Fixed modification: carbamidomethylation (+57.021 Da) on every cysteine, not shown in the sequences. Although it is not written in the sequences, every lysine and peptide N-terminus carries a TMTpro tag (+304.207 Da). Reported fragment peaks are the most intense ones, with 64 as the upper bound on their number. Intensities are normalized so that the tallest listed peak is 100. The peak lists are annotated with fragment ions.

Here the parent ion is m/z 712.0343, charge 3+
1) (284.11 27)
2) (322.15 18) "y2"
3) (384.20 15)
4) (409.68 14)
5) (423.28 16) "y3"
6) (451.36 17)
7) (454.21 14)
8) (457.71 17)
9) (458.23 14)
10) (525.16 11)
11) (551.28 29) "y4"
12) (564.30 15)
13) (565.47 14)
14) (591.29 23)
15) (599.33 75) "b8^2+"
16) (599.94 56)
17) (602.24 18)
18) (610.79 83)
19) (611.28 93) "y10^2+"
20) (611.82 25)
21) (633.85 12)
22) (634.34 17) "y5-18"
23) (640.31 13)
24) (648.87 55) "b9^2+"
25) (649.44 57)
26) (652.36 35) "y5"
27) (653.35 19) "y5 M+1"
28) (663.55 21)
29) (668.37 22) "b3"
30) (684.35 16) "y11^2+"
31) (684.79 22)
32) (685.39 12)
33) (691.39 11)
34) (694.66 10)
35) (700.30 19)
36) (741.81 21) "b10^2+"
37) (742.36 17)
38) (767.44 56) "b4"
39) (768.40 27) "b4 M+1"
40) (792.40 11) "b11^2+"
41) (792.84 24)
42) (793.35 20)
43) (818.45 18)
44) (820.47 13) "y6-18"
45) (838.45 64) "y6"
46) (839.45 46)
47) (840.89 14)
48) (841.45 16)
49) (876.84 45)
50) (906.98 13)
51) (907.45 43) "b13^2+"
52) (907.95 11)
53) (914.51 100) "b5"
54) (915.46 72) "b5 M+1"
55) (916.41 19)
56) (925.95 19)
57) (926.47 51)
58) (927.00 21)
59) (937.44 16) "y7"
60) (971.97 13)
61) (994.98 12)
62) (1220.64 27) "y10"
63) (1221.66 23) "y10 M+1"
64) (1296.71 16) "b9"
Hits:
#1 AEYVFPDAVWTQTFR	firm
Calculated monoisotopic mass: 2133.0856 Da
Precursor mass error: -2.1 ppm
Share of listed intensity explained: 50%
Bond coverage: 9 of 14
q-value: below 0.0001
Taxon: Streptomyces formicae
Order taken from the database: A1-Y3, P6-A8, F14-R15

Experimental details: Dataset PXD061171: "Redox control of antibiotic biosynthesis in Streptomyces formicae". Species sampled: Streptomyces formicae. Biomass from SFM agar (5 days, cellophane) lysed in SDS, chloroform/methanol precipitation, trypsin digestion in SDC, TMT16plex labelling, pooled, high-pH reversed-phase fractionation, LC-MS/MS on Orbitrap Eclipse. The protease here was trypsin. The spectra come from Orbitrap Eclipse, and fragmentation was by CID. Fragment tolerance: 0.5 m/z.